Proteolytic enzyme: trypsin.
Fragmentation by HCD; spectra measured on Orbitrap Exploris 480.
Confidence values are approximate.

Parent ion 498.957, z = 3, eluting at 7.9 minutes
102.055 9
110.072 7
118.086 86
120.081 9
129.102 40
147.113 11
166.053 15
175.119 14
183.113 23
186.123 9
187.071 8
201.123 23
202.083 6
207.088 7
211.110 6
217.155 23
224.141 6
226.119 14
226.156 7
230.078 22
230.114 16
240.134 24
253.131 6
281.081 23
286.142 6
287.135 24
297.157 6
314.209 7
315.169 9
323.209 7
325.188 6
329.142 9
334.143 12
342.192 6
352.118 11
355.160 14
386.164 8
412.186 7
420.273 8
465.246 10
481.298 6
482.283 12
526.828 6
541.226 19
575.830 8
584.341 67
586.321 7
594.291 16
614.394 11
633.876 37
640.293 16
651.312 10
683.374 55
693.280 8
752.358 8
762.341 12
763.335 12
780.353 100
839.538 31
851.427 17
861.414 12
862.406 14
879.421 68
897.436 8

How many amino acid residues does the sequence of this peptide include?
The peptide has 13 residues.

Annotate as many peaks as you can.
102.055 = a1; 129.102 = y1-18; 147.113 = y1; 201.123 = a2; 211.110 = b2-18; 420.273 = y7(2+); 526.828 = y9(2+); 575.830 = y10-17(2+); 584.341 = y10(2+); 614.394 = y5; 633.876 = y11(2+); 839.538 = y7

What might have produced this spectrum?
EVVDNVPKPIKEK
Confidence: 99%

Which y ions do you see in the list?
y1, y5, y7, y9, y10 and y11.

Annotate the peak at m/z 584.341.
The identity of the m/z 584.341 peak is y10(2+): the last 10 residues (DNVPKPIKEK), charge 2+.

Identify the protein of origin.
Large ribosomal subunit protein bL12 (rplL, A0A1M4YWK0, Desulfofundulus australicus), residues 93 to 105 (other genes whose proteins hold it: 1).

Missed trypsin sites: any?
1, C-terminal to K11.